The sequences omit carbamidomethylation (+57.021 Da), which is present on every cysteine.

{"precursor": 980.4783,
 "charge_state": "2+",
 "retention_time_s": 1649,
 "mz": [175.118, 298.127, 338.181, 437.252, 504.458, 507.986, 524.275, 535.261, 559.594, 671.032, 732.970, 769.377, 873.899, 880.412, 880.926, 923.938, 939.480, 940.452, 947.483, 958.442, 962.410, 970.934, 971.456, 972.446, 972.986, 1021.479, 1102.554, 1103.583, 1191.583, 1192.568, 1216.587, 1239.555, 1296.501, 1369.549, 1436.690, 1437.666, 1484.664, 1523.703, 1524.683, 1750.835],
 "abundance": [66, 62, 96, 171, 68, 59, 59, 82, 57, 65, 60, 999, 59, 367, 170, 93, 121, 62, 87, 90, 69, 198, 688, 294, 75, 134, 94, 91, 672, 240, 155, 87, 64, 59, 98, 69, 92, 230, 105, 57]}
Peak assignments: 175.118 y_1 +R | 535.261 y_4 +SCI | 769.377 y_6 +PH | 939.480 y_8 +GI | 1102.554 y_9 +Y | 1216.587 y_10 +N | 1436.690 y_12 +GY | 1523.703 y_13 +S | 880.412 y_15(2+) +HV | 923.938 y_16(2+) +S | 338.181 b_3 +ISH | 437.252 b_4 +V | 524.275 b_5 +S | 1021.479 b_9 | 1191.583 b_11 +GI | 971.456 p-18(2+)
Proposed sequence: ISHVSGYNYGIPHSCIR
Confidence: firm, 99%
PTMs: only the fixed ones | Formula: C86H130N26O25S | Calculated monoisotopic mass: 1958.9421 Da | Share of listed intensity explained: 64% | Bonds covered: 11 of 16 | Order not fixed by the main ion series: G6-Y7, G10-I11, P12-H13, S14-I16

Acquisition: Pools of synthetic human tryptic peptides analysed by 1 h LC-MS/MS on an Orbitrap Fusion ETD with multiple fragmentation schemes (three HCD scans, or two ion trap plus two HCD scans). Conditions of this sample: run type: standard. Ion dissociation was performed by HCD. The sample consists of synthetic peptides.